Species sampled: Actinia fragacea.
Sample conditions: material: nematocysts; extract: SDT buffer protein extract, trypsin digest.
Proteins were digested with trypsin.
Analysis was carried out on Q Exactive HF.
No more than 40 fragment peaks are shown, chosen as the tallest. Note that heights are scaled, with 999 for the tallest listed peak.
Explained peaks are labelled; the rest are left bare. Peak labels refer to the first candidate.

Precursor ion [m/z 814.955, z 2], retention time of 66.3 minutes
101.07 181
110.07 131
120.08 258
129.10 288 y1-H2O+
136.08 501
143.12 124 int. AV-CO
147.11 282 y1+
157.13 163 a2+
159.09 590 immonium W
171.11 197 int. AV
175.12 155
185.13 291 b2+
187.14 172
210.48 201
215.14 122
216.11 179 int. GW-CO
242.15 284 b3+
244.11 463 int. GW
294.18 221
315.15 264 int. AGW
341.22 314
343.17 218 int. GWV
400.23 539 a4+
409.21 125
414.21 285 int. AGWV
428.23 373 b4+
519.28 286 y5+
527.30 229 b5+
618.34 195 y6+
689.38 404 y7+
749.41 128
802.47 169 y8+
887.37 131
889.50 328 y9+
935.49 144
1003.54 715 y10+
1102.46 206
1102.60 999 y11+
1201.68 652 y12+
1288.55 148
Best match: LAGWVVNSIAVSDVAK
Confidence in the match: confident
Competing matches: -
Molecular formula: C74H121N19O22
Bond coverage: 11 of 15
Source protein: Protein HTATIP2 (LOC116294706, A0A6P8HP99)
Protein positions: 195-210
Order taken from the database: L1-A2, S12-A15